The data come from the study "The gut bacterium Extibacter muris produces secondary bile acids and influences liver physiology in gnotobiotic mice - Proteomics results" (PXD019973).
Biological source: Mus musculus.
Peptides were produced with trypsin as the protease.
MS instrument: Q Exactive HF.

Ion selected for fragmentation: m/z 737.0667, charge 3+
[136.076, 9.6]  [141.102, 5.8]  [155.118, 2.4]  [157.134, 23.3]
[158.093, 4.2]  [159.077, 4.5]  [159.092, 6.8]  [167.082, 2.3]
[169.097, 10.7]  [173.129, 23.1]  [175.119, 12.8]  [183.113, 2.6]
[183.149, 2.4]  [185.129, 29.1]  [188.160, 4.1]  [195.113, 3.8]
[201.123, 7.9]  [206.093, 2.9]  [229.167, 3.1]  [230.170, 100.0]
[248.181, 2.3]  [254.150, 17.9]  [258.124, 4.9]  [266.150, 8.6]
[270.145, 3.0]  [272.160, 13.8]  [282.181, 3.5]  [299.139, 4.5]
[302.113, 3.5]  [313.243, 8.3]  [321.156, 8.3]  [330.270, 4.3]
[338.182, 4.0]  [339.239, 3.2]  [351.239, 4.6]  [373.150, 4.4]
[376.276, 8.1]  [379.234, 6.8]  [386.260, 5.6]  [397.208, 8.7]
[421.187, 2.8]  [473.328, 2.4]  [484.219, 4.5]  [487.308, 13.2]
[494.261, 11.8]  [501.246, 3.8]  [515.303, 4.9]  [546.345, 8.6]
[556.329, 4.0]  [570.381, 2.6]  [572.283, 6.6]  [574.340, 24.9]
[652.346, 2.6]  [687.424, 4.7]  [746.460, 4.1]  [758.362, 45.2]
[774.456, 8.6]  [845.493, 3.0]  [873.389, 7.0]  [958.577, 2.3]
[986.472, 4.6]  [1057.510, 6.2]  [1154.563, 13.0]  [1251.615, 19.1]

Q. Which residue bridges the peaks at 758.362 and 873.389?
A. A residue mass of 115.027, that of aspartate (D), matches the observed gap of 115.027.

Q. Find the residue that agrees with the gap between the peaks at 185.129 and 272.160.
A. The match is serine (S): gap 87.031, residue mass 87.032.

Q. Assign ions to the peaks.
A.
* 136.08 = immonium Y
* 141.10 = internal-PA-CO
* 157.13 = a2
* 158.09 = y1-NH3
* 159.08 = internal-AS
* 159.09 = immonium W
* 169.10 = internal-PA
* 173.13 = internal-SL-CO
* 175.12 = y1
* 183.11 = internal-SL-H2O
* 185.13 = b2
* 195.11 = internal-PP
* 201.12 = internal-SL
* 230.17 = whole tag
* 254.15 = b3-H2O
* 258.12 = internal-WA
* 266.15 = internal-PPA
* 272.16 = b3
* 282.18 = internal-PAI
* 302.11 = internal-DW
* 321.16 = y2-NH3
* 338.18 = y2
* 373.15 = internal-DWA
* 379.23 = internal-PPAI
* 397.21 = internal-PAID
* 421.19 = internal-WAY
* 484.22 = y3-NH3
* 487.31 = internal-EK(tmt)
* 494.26 = internal-PPAID
* 501.25 = y3
* 556.33 = internal-SEK(tmt)-H2O
* 572.28 = y4
* 574.34 = internal-SEK(tmt)
* 687.42 = internal-LSEK(tmt)
* 758.36 = y5
* 873.39 = y6
* 958.58 = b7
* 986.47 = y7
* 1057.51 = y8
* 1154.56 = y9
* 1251.62 = y10

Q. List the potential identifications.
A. LASLSEK(tmt)PPAIDWAYYR (prob. 99%)

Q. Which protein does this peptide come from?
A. ATP synthase peripheral stalk subunit d, mitochondrial (Atp5pd, Q9DCX2), residues 42 to 58.